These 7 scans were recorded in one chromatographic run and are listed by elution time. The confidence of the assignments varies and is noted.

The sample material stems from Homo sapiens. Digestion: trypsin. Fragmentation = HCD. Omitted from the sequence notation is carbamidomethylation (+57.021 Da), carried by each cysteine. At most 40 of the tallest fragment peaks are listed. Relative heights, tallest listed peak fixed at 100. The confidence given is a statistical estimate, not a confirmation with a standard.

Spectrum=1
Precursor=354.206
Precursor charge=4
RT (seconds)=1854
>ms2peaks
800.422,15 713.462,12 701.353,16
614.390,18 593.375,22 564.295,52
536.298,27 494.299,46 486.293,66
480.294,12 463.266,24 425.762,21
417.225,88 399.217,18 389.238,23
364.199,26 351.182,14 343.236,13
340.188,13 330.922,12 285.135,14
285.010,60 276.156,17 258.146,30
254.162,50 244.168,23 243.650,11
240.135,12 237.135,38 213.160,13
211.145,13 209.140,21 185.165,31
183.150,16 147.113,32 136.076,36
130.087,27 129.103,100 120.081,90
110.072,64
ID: RPYFHVKPLEK [0.99]
Protein: Pre-mRNA-processing factor 39 (PRPF39, Q86UA1)
Organism: Homo sapiens
Explained peaks: [(110.072, "imm(H)"), (120.081, "imm(F)"), (129.103, "y1-H2O"), (130.087, "y1-NH3"), (136.076, "imm(Y)"), (147.113, "y1"), (183.150, "int PL-CO"), (211.145, "int PL"), (237.135, "b2-NH3"), (243.650, "y4++"), (254.162, "b2"), (258.146, "y2-H2O"), (276.156, "y2"), (285.135, "int FH"), (340.188, "int PLE"), (351.182, "b5++"), (389.238, "y3"), (399.217, "b3-H2O"), (417.225, "b3"), (425.762, "y7++"), (486.293, "y4"), (536.298, "a4"), (564.295, "b4"), (614.390, "y5"), (701.353, "b5"), (713.462, "y6"), (800.422, "b6")]

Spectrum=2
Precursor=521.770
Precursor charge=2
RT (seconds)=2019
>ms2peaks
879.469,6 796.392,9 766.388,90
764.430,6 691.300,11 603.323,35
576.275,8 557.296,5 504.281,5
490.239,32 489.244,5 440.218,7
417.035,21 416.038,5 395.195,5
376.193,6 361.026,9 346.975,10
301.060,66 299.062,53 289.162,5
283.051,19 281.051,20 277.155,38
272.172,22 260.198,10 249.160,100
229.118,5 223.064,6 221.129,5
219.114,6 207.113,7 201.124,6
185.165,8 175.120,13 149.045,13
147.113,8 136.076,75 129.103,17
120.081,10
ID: YLYLNSNR [0.99]
Protein: Leucine-rich repeats and immunoglobulin-like domains protein 3 (LRIG3, Q6UXM1)
Organism: Homo sapiens
Explained peaks: [(136.076, "imm(Y)"), (175.120, "y1"), (249.160, "a2"), (277.155, "b2"), (289.162, "y2"), (376.193, "y3"), (440.218, "b3"), (490.239, "y4"), (504.281, "int LYLN"), (603.323, "y5"), (766.388, "y6"), (879.469, "y7")]

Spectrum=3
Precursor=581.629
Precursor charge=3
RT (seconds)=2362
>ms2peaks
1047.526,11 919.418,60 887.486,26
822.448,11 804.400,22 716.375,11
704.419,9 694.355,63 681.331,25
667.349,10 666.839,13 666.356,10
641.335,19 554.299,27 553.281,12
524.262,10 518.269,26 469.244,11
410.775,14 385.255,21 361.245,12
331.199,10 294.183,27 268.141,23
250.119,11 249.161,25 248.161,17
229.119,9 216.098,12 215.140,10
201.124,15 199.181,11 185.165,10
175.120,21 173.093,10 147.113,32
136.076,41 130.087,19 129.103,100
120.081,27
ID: Q[Deamidated]RPAEIKDYSPYFK [0.80]; or QRPAEIKDYSPYFK via the M+1 peak [0.15]
Either deamidation, or the instrument picked a heavier isotope.
Protein: Keratin, type I cytoskeletal 14 (KRT14, P02533)
Organism: Homo sapiens
Explained peaks (first sequence): [(120.081, "imm(F)"), (129.103, "y1-H2O"), (130.087, "y1-NH3"), (136.076, "imm(Y)"), (147.113, "y1"), (268.141, "b2-H2O"), (294.183, "y2"), (524.262, "y8++"), (554.299, "y4"), (641.335, "y5"), (804.400, "y6"), (919.418, "y7"), (1047.526, "y8")]

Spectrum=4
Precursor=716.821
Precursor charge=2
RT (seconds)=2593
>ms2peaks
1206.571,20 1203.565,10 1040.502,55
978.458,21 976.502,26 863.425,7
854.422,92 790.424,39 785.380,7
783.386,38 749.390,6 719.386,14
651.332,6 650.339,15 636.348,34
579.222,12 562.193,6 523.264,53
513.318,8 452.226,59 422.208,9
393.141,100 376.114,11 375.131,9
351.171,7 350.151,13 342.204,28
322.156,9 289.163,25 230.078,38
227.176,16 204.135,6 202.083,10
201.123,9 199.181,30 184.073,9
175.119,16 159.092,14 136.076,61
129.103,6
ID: NDYWAM[Oxidation]LAYNR [0.99]
Protein: WW domain-containing oxidoreductase (WWOX, Q9NZC7)
Organism: Homo sapiens
Explained peaks: [(136.076, "imm(Y)"), (159.092, "imm(W)"), (175.119, "y1"), (202.083, "a2"), (230.078, "b2"), (289.163, "y2"), (322.156, "int YW-CO"), (350.151, "int YW"), (375.131, "b3-H2O"), (376.114, "b3-NH3"), (393.141, "b3"), (452.226, "y3"), (523.264, "y4"), (562.193, "b4-NH3"), (579.222, "b4"), (636.348, "y5"), (719.386, "y6-CH4SO"), (783.386, "y6"), (790.424, "y7-CH4SO"), (854.422, "y7"), (976.502, "y8-CH4SO"), (1040.502, "y8"), (1203.565, "y9")]

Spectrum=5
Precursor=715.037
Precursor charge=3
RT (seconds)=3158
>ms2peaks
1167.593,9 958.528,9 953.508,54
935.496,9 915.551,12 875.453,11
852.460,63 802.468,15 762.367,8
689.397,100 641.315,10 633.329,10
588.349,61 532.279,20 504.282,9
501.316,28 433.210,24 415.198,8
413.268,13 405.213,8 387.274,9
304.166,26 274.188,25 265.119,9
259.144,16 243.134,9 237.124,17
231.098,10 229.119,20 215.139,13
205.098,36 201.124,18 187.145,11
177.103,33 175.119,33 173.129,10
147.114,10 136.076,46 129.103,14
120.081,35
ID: GFVEVTELTDVTYTSNLVR [0.99]
Protein: DnaJ homolog subfamily C member 16 (DNAJC16, Q9Y2G8)
Organism: Homo sapiens
Explained peaks: [(120.081, "imm(F)"), (136.076, "imm(Y)"), (173.129, "int VT-CO"), (175.119, "y1"), (177.103, "a2"), (187.145, "int LT-CO"), (201.124, "int VT"), (205.098, "b2"), (215.139, "int LT"), (229.119, "int VE"), (231.098, "int TE"), (237.124, "int TY-CO"), (243.134, "int EL"), (265.119, "int TY"), (274.188, "y2"), (304.166, "b3"), (387.274, "y3"), (405.213, "a4"), (415.198, "b4-H2O"), (433.210, "b4"), (501.316, "y4"), (504.282, "a5"), (532.279, "b5"), (588.349, "y5"), (633.329, "b6"), (689.397, "y6"), (762.367, "b7"), (852.460, "y7"), (875.453, "b8"), (935.496, "y8-H2O"), (953.508, "y8")]

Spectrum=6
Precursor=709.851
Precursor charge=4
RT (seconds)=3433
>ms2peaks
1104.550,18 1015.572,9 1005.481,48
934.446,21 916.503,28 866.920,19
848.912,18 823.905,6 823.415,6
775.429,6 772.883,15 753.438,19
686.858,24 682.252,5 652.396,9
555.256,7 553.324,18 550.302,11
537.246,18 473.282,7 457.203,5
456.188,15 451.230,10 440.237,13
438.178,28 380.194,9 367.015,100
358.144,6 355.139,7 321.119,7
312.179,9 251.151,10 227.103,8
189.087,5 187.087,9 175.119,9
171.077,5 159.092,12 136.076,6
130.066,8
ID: [Gln->pyro-Glu]-QGWTVLHEAVSTGDPEMVYTVLQHR [0.99]
Protein: Ankyrin repeat domain-containing protein 13A (ANKRD13A, Q8IZ07)
Organism: Homo sapiens
Explained peaks: [(136.076, "imm(Y)"), (159.092, "imm(W)"), (171.077, "int ST-H2O"), (175.119, "y1"), (189.087, "int ST"), (227.103, "int PE"), (251.151, "int LH"), (312.179, "y2"), (355.139, "b3"), (358.144, "int PEM"), (380.194, "int LHE"), (438.178, "b4-H2O"), (440.237, "y3"), (451.230, "int LHEA"), (456.188, "b4"), (537.246, "b5-H2O"), (553.324, "y4"), (555.256, "b5"), (652.396, "y5"), (686.858, "y11++"), (753.438, "y6"), (772.883, "y13++"), (866.920, "y15++"), (916.503, "y7"), (934.446, "b8"), (1005.481, "b9"), (1015.572, "y8"), (1104.550, "b10")]

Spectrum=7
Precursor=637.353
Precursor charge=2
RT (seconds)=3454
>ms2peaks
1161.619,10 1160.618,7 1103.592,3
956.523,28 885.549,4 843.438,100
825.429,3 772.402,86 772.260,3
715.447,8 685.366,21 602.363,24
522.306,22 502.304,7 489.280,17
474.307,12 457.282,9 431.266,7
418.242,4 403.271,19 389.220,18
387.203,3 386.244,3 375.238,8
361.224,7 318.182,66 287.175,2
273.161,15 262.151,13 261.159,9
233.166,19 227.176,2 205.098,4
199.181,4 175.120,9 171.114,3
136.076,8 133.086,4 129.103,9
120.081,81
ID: LGFLASYFLSR [0.99]
Protein: Sterol regulatory element-binding protein 2 (SREBF2, Q12772)
Organism: Homo sapiens
Explained peaks: [(120.081, "imm(F)"), (136.076, "imm(Y)"), (171.114, "b2"), (175.120, "y1"), (205.098, "int GF"), (233.166, "int FL-CO"), (261.159, "int FL"), (262.151, "y2"), (318.182, "b3"), (375.238, "y3"), (389.220, "int GFLA"), (403.271, "a4"), (431.266, "b4"), (474.307, "a5"), (502.304, "b5"), (522.306, "y4"), (685.366, "y5"), (772.402, "y6"), (825.429, "y7-H2O"), (843.438, "y7"), (956.523, "y8"), (1103.592, "y9"), (1160.618, "y10"), (1161.619, "y10 13C")]